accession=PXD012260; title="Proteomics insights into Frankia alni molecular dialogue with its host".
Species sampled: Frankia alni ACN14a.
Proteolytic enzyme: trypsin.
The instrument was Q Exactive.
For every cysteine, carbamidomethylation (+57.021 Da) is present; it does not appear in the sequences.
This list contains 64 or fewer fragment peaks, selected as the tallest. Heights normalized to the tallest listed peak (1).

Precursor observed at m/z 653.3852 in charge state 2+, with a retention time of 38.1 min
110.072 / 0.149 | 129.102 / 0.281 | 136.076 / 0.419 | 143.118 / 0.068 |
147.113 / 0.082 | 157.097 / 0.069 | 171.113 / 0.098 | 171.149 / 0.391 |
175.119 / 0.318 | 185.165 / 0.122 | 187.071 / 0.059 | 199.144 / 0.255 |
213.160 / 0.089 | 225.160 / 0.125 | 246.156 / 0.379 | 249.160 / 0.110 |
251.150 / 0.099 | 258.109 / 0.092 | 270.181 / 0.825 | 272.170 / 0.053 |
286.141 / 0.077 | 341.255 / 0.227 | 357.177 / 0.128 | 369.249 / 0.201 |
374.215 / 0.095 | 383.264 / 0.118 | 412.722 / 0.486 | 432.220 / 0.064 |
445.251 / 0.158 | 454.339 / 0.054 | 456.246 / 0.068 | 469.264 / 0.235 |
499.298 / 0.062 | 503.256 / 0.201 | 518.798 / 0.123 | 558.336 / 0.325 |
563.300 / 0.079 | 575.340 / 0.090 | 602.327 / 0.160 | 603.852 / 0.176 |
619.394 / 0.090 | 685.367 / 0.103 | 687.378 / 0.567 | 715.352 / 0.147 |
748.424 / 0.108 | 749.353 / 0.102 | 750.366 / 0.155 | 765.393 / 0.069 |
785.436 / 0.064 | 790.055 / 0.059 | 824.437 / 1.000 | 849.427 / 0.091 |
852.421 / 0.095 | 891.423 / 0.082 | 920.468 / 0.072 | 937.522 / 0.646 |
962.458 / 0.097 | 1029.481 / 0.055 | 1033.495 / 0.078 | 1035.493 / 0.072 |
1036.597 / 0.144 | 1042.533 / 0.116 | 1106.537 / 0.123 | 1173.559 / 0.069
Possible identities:
1) VGLVLHELAAQR (99%)
Modified residues: none; Calculated monoisotopic mass: 1304.7565 Da; Error: -0.5 ppm; Intensity explained: 60%; Bond coverage: 10 of 11; Taxon: Frankia alni; Observed mass: 1304.756 Da
Interpreted peaks: 175.119 = y(1), 374.215 = y(3), 445.251 = y(4), 558.336 = y(5), 687.378 = y(6), 824.437 = y(7), 412.722 = y(7)^2, 937.522 = y(8), 469.264 = y(8)^2, 1036.597 = y(9), 518.798 = y(9)^2, 575.340 = y(10)^2, 603.852 = y(11)^2, 157.097 = b(2), 270.181 = b(3), 369.249 = b(4), 619.394 = b(6), 129.102 = a(2), 341.255 = a(4), 143.118 = int GL-CO, 171.113 = int GL, 185.165 = int LV-CO, 213.160 = int LV, 251.150 = int LH, 383.264 = int GLVL, 110.072 = imm. H